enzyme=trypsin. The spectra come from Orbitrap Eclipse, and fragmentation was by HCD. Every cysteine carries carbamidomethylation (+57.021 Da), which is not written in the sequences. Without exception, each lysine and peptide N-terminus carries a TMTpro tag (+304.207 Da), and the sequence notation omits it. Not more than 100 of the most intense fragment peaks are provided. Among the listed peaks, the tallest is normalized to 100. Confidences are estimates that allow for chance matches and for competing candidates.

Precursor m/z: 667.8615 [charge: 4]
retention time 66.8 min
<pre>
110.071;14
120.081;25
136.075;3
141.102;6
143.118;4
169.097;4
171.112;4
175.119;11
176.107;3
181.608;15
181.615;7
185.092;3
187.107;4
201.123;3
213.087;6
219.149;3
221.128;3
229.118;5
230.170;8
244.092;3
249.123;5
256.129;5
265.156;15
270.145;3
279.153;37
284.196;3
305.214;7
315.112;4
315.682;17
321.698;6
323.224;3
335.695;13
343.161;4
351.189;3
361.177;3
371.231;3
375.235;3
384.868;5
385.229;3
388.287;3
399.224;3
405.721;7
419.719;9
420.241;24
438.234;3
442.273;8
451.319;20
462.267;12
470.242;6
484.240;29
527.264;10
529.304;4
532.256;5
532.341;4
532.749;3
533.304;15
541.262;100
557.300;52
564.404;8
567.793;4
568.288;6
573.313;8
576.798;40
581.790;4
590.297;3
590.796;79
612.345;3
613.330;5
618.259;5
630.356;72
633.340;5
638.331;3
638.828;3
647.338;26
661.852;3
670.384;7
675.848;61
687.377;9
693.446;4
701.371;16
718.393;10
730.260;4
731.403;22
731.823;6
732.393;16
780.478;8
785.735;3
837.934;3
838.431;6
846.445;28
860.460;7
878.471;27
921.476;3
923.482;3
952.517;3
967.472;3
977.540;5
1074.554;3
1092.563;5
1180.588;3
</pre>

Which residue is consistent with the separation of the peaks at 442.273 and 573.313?
The peaks are 131.040 apart, matching methionine (M) with residue mass 131.040.

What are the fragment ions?
110.071 = imm. H | 120.081 = imm. F | 141.102 = PA-28 internal | 143.118 = IG-28 internal | 169.097 = PA internal | 171.112 = IG internal | 175.119 = y1 | 201.123 = SL internal | 221.128 = FT-28 internal | 229.118 = LD internal | 244.092 = EN internal | 249.123 = FT internal | 256.129 = PAS internal | 270.145 = TPA internal | 284.196 = IGL internal | 305.214 = tag ion | 315.682 = y6^2 | 343.161 = ENV internal | 351.189 = b3^2 | 361.177 = b6^3 | 375.235 = y3 | 399.224 = GLLD internal | 419.719 = b4^2 | 442.273 = b1 | 462.267 = y4 | 484.240 = b5^2 | 532.256 = b6-18^2 | 532.749 = b6-17^2 | 533.304 = y5 | 541.262 = b6^2 | 573.313 = b2 | 581.790 = b7-18^2 | 590.796 = b7^2 | 612.345 = y6-18 | 613.330 = y6-17 | 630.356 = y6 | 638.331 = b8-18^2 | 638.828 = b8-17^2 | 647.338 = b8^2 | 675.848 = b9^2 | 701.371 = b3 | 731.403 = y7 | 732.393 = b10^2 | 837.934 = b12-17^2 | 838.431 = b4 | 846.445 = b12^2 | 860.460 = y8-18 | 878.471 = y8 | 967.472 = b5 | 977.540 = y9 | 1074.554 = y10-18 | 1092.563 = y10 | 1180.588 = b7

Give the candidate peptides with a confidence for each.
- HMQHENVIGLLDVFTPASSLR (confidence 99%)

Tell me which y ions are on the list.
y1, y3, y4, y5, y6, y7, y8, y9 and y10.

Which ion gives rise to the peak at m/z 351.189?
The ion b3^2 gives the peak at m/z 351.189; it corresponds to the first 3 residues (HMQ), charge 2+.

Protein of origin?
Mitogen-activated protein kinase 13 (MAPK13, O15264), residues 78 to 98.

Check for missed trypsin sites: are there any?
No.